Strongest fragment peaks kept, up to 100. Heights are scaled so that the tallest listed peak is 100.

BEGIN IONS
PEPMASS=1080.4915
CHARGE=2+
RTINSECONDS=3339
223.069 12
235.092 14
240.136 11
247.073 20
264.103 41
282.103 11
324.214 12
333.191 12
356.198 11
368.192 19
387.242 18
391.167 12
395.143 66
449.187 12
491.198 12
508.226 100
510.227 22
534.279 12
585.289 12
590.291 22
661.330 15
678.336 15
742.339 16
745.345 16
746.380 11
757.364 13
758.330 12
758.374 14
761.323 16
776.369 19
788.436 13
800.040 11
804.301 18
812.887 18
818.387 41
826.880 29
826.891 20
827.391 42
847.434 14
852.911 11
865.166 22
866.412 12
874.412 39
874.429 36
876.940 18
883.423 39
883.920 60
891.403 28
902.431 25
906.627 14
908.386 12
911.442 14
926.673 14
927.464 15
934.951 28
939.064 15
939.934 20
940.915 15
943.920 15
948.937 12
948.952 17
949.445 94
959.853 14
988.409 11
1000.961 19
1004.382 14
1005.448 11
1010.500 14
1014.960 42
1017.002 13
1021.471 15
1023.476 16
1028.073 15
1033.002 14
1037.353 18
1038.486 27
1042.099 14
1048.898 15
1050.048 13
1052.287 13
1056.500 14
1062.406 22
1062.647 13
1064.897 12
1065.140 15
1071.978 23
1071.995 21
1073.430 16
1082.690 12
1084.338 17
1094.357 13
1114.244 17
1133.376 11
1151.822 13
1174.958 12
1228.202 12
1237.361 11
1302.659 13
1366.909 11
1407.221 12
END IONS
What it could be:
1. EQKGFWDFTLDDGLLMMN (confident, 99%)
Formula: C97H142N22O30S2
Theoretical neutral mass: 2158.9704 Da
Precursor error: -0.9 ppm
Organism: Mus musculus
Precursor neutral mass: 2158.968 Da
Assigned peaks: 508.23 is y4 | 395.14 is y3 | 883.92 is b15++ 13C | 264.10 is y2 | 883.42 is b15++ | 874.41 is b15-H2O++ | 826.88 is b14++ | 891.40 is b7 | 1038.49 is b8 | 1071.98 is precursor-NH3++ | 590.29 is b5 | 247.07 is y2-NH3 | 939.93 is b16-H2O++ | 776.37 is b6 | 368.19 is b3-H2O | 948.95 is b16++ | 761.32 is b13-H2O++ | 1021.47 is y9 | 678.34 is y6 | 758.37 is b6-H2O | 908.39 is y8 | 333.19 is KGF internal | 491.20 is y4-NH3 | 1005.45 is b17-H2O++

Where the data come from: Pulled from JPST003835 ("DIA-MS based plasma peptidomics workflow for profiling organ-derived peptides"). Source organism: Mus musculus. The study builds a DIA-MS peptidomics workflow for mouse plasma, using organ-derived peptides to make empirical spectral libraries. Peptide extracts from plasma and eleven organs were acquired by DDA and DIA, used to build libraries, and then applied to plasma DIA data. Conditions of this sample: material: plasma; extract: endogenous peptide extract. Protease treatment was omitted before the peptides were measured. Which instrument? timsTOF HT.